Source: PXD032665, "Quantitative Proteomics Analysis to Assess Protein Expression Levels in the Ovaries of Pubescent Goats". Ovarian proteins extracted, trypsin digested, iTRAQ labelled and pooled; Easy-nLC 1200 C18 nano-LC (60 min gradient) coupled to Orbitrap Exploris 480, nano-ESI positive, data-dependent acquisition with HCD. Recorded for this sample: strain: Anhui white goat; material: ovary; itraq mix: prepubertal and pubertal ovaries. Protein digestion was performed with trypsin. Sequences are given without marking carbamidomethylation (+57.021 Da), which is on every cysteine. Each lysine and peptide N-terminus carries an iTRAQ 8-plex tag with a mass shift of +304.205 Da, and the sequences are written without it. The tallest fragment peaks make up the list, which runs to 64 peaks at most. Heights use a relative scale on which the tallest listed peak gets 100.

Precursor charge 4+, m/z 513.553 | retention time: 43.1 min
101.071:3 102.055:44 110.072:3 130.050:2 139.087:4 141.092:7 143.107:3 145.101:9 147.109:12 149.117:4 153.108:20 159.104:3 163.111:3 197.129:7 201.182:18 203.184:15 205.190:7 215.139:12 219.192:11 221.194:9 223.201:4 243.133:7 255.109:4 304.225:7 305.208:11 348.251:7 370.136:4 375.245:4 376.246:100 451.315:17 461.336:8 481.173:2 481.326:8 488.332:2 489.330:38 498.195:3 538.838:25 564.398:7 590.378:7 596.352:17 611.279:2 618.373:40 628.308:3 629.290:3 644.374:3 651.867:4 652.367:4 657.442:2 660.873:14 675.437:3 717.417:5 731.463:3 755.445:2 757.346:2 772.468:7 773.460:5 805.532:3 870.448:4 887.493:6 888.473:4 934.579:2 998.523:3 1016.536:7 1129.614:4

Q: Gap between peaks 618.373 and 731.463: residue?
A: With a residue mass of 113.084, leucine or isoleucine (L/I) matches the gap of 113.090.

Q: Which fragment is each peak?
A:
- y1+, 451.315
- y2+, 564.398
- y4+, 805.532
- y5++, 481.326
- y6++, 538.838
- y7++, 596.352
- y8++, 660.873
- y9++, 717.417
- b1+, 376.246
- b2+, 489.330
- b3+, 618.373
- b4+, 731.463
- y3-NH3+, 675.437
- y8-H2O++, 651.867
- y8-NH3++, 652.367
- a1+, 348.251
- a2+, 461.336
- a3+, 590.378
- int. LE-CO, 215.139
- int. LE, 243.133
- imm(Q), 101.071
- imm(E), 102.055

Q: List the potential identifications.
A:
1. ALELEN[Deamidated]DRLQLK	0.99

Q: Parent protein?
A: Lamin-B2 (LMNB2, A0A452EGB7), residues 66 to 77 (not unique: other genes encoding it, 1).

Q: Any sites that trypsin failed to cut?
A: Yes, 1: after R8.